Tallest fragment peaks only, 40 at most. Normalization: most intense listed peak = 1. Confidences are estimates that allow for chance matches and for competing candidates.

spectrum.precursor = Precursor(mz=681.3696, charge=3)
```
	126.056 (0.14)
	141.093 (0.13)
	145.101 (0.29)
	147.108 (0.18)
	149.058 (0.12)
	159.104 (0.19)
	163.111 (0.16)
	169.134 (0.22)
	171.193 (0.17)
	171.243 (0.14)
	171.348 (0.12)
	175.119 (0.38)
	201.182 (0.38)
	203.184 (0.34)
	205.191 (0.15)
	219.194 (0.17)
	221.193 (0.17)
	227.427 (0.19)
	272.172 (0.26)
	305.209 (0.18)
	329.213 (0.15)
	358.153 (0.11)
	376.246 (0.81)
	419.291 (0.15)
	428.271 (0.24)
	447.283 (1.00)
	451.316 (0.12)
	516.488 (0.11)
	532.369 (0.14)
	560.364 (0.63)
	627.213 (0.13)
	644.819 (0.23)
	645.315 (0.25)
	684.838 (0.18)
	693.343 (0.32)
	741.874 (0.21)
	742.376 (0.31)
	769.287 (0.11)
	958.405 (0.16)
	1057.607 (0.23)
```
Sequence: [iTRAQ8plex]-AAIPPPVYEEQDRPR
Confidence in the match: 0.99
PTMs: an iTRAQ 8-plex tag on the N-terminus | Bonds covered: 8 of 14 | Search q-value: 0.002 | Measured neutral mass: 2041.087 Da | Stretches of unproven order: P6-D12
Assigned peaks:
y1: 175.12
y2: 272.17
y3: 428.27
y10++: 644.82
y11++: 693.34
y12++: 741.87
b1: 376.25
b2: 447.28
b3: 560.36
y11-NH3++: 684.84
a2: 419.29
a3: 532.37
y10++ isotope: 645.32
y12++ isotope: 742.38

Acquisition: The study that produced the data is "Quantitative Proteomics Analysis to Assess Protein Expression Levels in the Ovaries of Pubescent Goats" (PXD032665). Source organism: Capra hircus. The digesting enzyme was trypsin. Instrument | Q Exactive HF.